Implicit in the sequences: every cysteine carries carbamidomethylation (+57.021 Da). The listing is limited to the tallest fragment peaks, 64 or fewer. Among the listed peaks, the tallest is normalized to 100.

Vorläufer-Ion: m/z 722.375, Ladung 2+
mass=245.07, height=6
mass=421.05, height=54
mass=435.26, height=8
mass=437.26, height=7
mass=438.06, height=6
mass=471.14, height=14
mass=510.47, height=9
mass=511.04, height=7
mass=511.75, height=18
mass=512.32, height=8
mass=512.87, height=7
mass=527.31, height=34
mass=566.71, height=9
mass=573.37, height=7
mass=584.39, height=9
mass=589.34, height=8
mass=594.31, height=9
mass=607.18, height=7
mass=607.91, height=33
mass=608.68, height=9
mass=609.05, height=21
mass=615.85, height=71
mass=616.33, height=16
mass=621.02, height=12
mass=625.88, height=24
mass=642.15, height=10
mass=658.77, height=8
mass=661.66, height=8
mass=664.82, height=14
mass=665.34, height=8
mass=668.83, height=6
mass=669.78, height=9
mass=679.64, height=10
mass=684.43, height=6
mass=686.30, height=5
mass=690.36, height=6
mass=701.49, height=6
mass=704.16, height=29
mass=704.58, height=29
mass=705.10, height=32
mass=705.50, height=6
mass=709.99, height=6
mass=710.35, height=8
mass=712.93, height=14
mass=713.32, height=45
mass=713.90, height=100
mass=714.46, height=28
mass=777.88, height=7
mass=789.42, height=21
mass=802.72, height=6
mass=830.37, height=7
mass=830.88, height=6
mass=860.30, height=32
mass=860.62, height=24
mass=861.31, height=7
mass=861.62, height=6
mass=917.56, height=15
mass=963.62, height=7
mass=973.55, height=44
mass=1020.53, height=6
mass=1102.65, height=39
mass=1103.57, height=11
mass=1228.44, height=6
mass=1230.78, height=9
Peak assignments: y(2)-NH3+ = 245.07 | b(4)+ = 471.14 | y(4)+ = 527.31 | b(5)+ = 584.39 | y(10)++ = 615.85 | y(5)+ = 642.15 | y(11)++ = 665.34 | parent-H2O++ = 713.32 | y(6)+ = 789.42 | b(7)+ = 802.72 | y(7)+ = 860.30 | b(8)+ = 917.56 | y(8)+ = 973.55 | y(9)+ = 1102.65 | y(9)+ iso1 = 1103.57 | y(10)+ = 1230.78
Possible sequences: {"NVKEIAFDQHSR": "very strong"}
PTMs: none
Chemical formula: C62H98N20O20
Matched intensity: 35%
Bonds covered: 8 of 11
Neutral mass: 1442.735 Da
Cleavage: one end was not made by the enzyme

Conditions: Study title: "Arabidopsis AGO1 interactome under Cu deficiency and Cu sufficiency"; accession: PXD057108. The specimen is from Arabidopsis thaliana. Sample conditions: strain: Col-0; material: seedlings; time: 12 days growth; extract: Strep-Tactin affinity purification of TST-AGO1 complexes. The protease used was trypsin. Mass spectrometer: Orbitrap Fusion. Fragmentation method: CID. Expect fragment mass errors of up to 0.5 m/z.